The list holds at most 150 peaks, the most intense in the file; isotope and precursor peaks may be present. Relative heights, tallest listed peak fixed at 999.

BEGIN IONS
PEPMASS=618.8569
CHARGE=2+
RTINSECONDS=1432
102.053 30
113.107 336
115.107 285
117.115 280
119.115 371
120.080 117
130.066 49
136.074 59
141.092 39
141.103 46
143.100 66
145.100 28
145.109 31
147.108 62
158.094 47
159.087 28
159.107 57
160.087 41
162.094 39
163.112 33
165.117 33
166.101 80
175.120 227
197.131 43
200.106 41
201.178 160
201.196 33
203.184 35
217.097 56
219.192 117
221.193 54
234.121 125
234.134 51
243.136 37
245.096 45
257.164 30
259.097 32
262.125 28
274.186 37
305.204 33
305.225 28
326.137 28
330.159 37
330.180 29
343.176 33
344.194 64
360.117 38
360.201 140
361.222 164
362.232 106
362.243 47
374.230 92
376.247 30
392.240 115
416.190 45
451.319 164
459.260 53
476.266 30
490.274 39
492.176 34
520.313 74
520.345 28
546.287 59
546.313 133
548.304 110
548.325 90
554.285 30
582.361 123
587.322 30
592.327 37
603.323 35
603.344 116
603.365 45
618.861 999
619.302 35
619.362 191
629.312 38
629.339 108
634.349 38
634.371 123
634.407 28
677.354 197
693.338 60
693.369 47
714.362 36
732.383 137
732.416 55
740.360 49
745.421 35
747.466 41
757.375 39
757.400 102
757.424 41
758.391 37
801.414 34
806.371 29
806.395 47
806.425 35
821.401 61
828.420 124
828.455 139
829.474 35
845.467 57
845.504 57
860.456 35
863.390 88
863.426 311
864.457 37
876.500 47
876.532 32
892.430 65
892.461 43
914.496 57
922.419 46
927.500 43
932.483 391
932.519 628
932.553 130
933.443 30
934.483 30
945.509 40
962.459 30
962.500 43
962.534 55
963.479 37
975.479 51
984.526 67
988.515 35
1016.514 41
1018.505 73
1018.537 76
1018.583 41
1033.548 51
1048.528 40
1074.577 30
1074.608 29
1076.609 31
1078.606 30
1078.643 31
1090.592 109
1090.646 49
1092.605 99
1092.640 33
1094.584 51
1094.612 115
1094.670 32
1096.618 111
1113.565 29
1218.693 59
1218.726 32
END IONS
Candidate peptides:
1) [iTRAQ8plex]-SIELESVR - near certain
PTMs: an iTRAQ 8-plex tag on the N-terminus
Molecular formula: C46[13C]7H93N14[15N]O18
Calculated mass: 1235.7028 Da
Error: -2.9 ppm
Backbone bonds with an ion: 7 of 7
Organism: Felis catus
Observed mass: 1235.699 Da
Annotated peaks:
102.053 immonium E
113.107 tag reporter
115.107 tag reporter
117.115 tag reporter
119.115 tag reporter
158.094 y1-NH3
175.120 y1
257.164 y2-NH3
274.186 y2
344.194 y3-NH3
361.222 y3
392.240 b1
603.344 y5
618.861 precursor²⁺
619.362 precursor²⁺ iso1
634.371 b3
732.383 y6
747.466 b4
828.455 y7-NH3
845.467 y7
876.500 b5
945.509 b6-H2O

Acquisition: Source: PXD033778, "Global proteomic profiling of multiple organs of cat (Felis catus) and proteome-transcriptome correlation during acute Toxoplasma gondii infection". Sample origin: Felis catus. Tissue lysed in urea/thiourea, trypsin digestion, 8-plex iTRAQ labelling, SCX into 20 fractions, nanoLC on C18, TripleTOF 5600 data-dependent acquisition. Sample details: time: 7 days post-infection. Proteins were digested with trypsin. Spectra were acquired on TripleTOF 5600.